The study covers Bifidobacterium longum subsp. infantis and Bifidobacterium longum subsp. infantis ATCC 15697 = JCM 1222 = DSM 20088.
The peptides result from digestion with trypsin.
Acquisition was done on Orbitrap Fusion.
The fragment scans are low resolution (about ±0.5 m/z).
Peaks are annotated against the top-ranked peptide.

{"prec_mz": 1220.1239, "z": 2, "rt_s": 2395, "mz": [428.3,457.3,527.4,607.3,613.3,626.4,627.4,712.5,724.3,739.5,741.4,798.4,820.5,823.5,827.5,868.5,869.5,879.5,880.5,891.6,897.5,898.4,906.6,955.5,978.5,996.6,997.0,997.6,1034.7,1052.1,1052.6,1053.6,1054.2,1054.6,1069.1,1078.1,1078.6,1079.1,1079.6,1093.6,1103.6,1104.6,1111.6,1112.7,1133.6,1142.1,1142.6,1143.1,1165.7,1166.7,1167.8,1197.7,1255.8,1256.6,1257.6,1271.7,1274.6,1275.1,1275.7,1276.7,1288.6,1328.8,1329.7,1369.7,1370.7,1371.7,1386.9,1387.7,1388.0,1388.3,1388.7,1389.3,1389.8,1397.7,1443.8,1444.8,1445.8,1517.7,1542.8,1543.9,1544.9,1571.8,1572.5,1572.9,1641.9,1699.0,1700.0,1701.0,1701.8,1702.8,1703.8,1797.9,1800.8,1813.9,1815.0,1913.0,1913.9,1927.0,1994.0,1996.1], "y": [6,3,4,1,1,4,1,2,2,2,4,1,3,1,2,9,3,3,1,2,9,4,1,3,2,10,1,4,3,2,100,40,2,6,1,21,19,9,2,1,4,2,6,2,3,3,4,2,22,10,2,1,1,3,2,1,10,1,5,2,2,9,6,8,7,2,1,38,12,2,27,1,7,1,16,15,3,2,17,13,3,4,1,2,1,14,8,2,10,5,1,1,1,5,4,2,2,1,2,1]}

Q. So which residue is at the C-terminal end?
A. Lysine (K).

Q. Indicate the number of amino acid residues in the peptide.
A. 23 residues.

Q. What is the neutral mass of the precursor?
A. 2438.233 Da. Working: subtract the proton mass 1.00728 from the m/z, then multiply by 2.

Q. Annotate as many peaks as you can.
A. [(428.3, "y4+"), (527.4, "y5+"), (868.5, "y8+"), (955.5, "y9+"), (1052.6, "y10+"), (1165.7, "y11+"), (1328.8, "y12+"), (1443.8, "y13+"), (1542.8, "y14+"), (1699.0, "y16+"), (1813.9, "y17+"), (1078.1, "y20++"), (1142.1, "y21++"), (626.4, "b6+"), (741.4, "b7+"), (897.5, "b9+"), (996.6, "b10+"), (1111.6, "b11+"), (1274.6, "b12+"), (1387.7, "b13+"), (1571.8, "b15+"), (1797.9, "b17+"), (1913.0, "b18+"), (1034.7, "y10-H2O+"), (879.5, "b9-H2O+"), (1256.6, "b12-H2O+"), (1369.7, "b13-H2O+"), (1994.0, "b19-H2O+"), (627.4, "b6+ 13C"), (898.4, "b9+ 13C"), (1053.6, "y10+ 13C"), (1112.7, "b11+ 13C"), (1166.7, "y11+ 13C"), (1329.7, "y12+ 13C"), (1444.8, "y13+ 13C"), (1543.9, "y14+ 13C"), (1700.0, "y16+ 13C"), (1815.0, "y17+ 13C"), (1913.9, "b18+ 13C")]

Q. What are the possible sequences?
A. GVQPMLDGVVDYLPSPEDVPAIK
Match confidence: 0.99